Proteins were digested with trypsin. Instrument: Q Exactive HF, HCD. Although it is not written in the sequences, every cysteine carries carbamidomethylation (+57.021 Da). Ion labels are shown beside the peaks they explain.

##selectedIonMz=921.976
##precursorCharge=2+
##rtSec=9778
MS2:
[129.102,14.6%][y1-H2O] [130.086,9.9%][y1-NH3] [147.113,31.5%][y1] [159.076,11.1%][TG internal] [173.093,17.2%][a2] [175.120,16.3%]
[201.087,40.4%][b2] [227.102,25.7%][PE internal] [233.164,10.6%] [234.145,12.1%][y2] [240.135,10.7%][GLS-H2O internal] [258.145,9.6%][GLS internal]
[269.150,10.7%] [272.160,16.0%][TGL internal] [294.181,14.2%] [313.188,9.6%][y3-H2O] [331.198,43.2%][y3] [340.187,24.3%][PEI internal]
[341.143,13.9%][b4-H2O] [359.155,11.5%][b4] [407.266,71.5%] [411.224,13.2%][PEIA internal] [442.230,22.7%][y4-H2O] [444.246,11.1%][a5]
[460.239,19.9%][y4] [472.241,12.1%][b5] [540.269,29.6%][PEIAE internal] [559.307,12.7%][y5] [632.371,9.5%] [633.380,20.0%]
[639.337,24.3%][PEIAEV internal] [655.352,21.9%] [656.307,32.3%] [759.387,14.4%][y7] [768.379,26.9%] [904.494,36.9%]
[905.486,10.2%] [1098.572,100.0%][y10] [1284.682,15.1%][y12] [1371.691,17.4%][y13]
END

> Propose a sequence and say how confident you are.
AETGLSSVPEIAEVEPSK - confident, 99%